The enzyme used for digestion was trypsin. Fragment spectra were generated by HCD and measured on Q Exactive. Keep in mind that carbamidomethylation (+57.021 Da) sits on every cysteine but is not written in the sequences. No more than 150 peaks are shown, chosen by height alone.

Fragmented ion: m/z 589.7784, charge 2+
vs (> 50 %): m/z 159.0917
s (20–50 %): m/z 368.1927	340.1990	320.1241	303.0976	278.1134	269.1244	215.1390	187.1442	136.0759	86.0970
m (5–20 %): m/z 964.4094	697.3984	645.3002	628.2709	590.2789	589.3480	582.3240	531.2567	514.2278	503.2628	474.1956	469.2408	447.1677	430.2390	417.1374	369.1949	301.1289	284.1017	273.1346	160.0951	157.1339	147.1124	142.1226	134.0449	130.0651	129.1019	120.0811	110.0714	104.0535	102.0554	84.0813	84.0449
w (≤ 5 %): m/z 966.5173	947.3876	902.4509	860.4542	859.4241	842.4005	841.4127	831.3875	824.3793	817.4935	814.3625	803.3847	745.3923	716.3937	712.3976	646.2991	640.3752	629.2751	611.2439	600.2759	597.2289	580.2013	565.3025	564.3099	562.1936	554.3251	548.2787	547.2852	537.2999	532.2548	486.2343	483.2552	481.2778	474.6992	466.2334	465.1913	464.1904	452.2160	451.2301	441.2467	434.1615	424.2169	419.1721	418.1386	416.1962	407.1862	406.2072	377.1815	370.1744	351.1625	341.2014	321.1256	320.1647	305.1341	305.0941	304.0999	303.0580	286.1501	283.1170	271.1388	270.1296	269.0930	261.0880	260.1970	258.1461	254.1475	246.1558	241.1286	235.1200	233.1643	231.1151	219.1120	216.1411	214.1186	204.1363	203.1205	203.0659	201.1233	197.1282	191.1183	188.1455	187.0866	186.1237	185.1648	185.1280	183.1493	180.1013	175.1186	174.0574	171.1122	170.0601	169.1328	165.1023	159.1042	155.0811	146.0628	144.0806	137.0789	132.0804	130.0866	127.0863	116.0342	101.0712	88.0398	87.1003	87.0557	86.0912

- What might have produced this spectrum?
  ITPGNVYNWD
Estimated probability: 99%

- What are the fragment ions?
  134.0449 (y1) | 320.1241 (y2) | 434.1615 (y3) | 597.2289 (y4) | 964.4094 (y8) | 215.1390 (b2) | 483.2552 (b5) | 582.3240 (b6) | 745.3923 (b7) | 859.4241 (b8) | 116.0342 (y1-H2O) | 417.1374 (y3-NH3) | 580.2013 (y4-NH3) | 947.3876 (y8-NH3) | 197.1282 (b2-H2O) | 466.2334 (b5-NH3) | 564.3099 (b6-H2O) | 565.3025 (b6-NH3) | 841.4127 (b8-H2O) | 842.4005 (b8-NH3) | 187.1442 (a2) | 554.3251 (a6) | 269.1244 (int. PGN) | 271.1388 (int. GNV) | 368.1927 (int. PGNV) | 370.1744 (int. TPGN) | 377.1815 (int. NVY) | 464.1904 (int. YNW) | 531.2567 (int. PGNVY) | 645.3002 (int. PGNVYN) | 86.0970 (immonium L/I) | 87.0557 (immonium N) | 88.0398 (immonium D) | 136.0759 (immonium Y) | 159.0917 (immonium W) | 87.1003 (immonium L/I M+1) | 137.0789 (immonium Y M+1) | 160.0951 (immonium W M+1) | 188.1455 (a2 M+1) | 216.1411 (b2 M+1) | 270.1296 (int. PGN M+1) | 321.1256 (y2 M+1) | 369.1949 (int. PGNV M+1) | 418.1386 (y3-NH3 M+1) | 465.1913 (int. YNW M+1) | 532.2548 (int. PGNVY M+1) | 646.2991 (int. PGNVYN M+1)

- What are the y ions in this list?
  y1, y2, y3, y4 and y8.

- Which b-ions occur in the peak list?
  b2, b5, b6, b7 and b8.